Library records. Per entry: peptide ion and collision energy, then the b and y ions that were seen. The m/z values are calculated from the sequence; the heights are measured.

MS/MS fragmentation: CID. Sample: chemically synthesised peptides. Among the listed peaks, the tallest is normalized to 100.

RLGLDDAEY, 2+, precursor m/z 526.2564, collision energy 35
182.081 -- 36.0 = y1
311.124 -- 5.0 = y2
371.198 -- 3.0 = b7++
382.161 -- 1.0 = y3
435.719 -- 22.0 = b8++
440.298 -- 3.0 = b4
497.188 -- 3.0 = y4
555.325 -- 3.0 = b5
612.215 -- 2.0 = y5
670.352 -- 4.0 = b6
741.389 -- 19.0 = b7
870.432 -- 100.0 = b8

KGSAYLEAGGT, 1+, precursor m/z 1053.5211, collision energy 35
344.193 -- 2.0 = b4
434.188 -- 2.0 = y5
507.256 -- 15.0 = b5
547.272 -- 4.0 = y6
620.340 -- 38.0 = b6
710.336 -- 5.0 = y7
749.383 -- 86.0 = b7
781.373 -- 2.0 = y8
820.420 -- 100.0 = b8
868.405 -- 2.0 = y9
877.441 -- 55.0 = b9
925.426 -- 11.0 = y10
934.463 -- 71.0 = b10

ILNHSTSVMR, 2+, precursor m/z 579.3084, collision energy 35
175.119 -- 2.0 = y1
227.175 -- 7.0 = b2
306.159 -- 5.0 = y2
341.218 -- 5.0 = b3
405.228 -- 4.0 = y3
409.203 -- 28.0 = y7++
466.224 -- 100.0 = y8++
478.277 -- 12.0 = b4
492.260 -- 10.0 = y4
522.766 -- 42.0 = y9++
565.309 -- 13.0 = b5
593.308 -- 29.0 = y5
666.357 -- 4.0 = b6
680.340 -- 82.0 = y6
753.389 -- 2.0 = b7
817.398 -- 46.0 = y7
852.457 -- 4.0 = b8
931.441 -- 41.0 = y8
983.498 -- 6.0 = b9
1044.526 -- 2.0 = y9

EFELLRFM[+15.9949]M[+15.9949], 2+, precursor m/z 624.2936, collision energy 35
277.118 -- 5.0 = b2
313.089 -- 14.0 = y2
394.719 -- 6.0 = b6++
406.161 -- 18.0 = b3
421.717 -- 7.0 = y6++
460.157 -- 53.0 = y3
486.238 -- 16.0 = y7++
519.245 -- 9.0 = b4
541.771 -- 6.0 = b8++
559.772 -- 16.0 = y8++
616.258 -- 100.0 = y4
632.329 -- 3.0 = b5
729.342 -- 89.0 = y5
788.430 -- 35.0 = b6
842.426 -- 16.0 = y6
935.499 -- 17.0 = b7
971.469 -- 24.0 = y7
1082.534 -- 15.0 = b8

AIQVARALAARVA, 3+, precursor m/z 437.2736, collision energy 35
185.128 -- 13.0 = b2
244.153 -- 2.0 = y5++
300.695 -- 3.0 = y6++
313.187 -- 11.0 = b3
320.200 -- 8.0 = b6++
345.224 -- 3.0 = y3
355.719 -- 9.0 = b7++
412.255 -- 38.0 = b4
414.264 -- 10.0 = y8++
416.262 -- 17.0 = y4
447.780 -- 13.0 = b9++
449.783 -- 21.0 = y9++
483.293 -- 3.0 = b5
487.299 -- 36.0 = y5
499.317 -- 36.0 = y10++
561.349 -- 5.0 = b11++
563.346 -- 100.0 = y11++
600.383 -- 2.0 = y6
610.883 -- 5.0 = b12++
619.888 -- 2.0 = y12++
671.420 -- 3.0 = y7
710.431 -- 9.0 = b7
823.515 -- 1.0 = b8

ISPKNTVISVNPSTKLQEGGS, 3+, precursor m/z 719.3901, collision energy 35
349.135 -- 9.0 = y4
370.719 -- 3.0 = b7++
427.261 -- 6.0 = b8++
453.730 -- 2.0 = y9++
470.777 -- 9.0 = b9++
477.194 -- 18.0 = y5
502.256 -- 24.0 = y10++
520.311 -- 16.0 = b10++
540.314 -- 2.0 = b5
559.278 -- 24.0 = y11++
577.332 -- 40.0 = b11++
590.278 -- 5.0 = y6
608.812 -- 8.0 = y12++
625.859 -- 6.0 = b12++
641.362 -- 10.0 = b6
652.328 -- 7.0 = y13++
669.375 -- 5.0 = b13++
708.870 -- 4.0 = y14++
740.430 -- 16.0 = b7
783.946 -- 13.0 = b15++
808.928 -- 2.0 = y16++
819.421 -- 7.0 = y8
840.488 -- 27.0 = b16++
853.514 -- 15.0 = b8
904.517 -- 100.0 = b17++
906.453 -- 9.0 = y9
940.546 -- 9.0 = b9
969.039 -- 77.0 = b18++
978.523 -- 8.0 = y19++
997.549 -- 20.0 = b19++
1003.505 -- 63.0 = y10
1022.039 -- 3.0 = y20++
1026.060 -- 4.0 = b20++
1039.615 -- 15.0 = b10
1117.548 -- 22.0 = y11
1153.658 -- 14.0 = b11

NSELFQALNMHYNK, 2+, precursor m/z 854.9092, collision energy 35
261.156 -- 10.2 = y2
331.125 -- 26.5 = b3
424.219 -- 32.6 = y3
444.209 -- 22.4 = b4
460.226 -- 8.2 = y7++
495.745 -- 8.2 = y8++
559.774 -- 8.2 = y9++
561.278 -- 44.9 = y4
591.277 -- 20.4 = b5
633.308 -- 10.2 = y10++
643.303 -- 4.1 = b11++
689.850 -- 44.9 = y11++
692.318 -- 44.9 = y5
719.336 -- 18.4 = b6
754.372 -- 53.1 = y12++
781.856 -- 16.3 = b13++
790.373 -- 40.8 = b7
797.888 -- 20.4 = y13++
806.361 -- 91.8 = y6
903.457 -- 20.4 = b8
919.445 -- 67.3 = y7
990.483 -- 100.0 = y8
1017.500 -- 8.2 = b9
1118.541 -- 63.3 = y9
1148.541 -- 28.6 = b10
1265.609 -- 71.4 = y10
1285.599 -- 36.7 = b11
1378.694 -- 20.4 = y11
1448.663 -- 24.5 = b12
1507.736 -- 4.1 = y12
1562.706 -- 14.3 = b13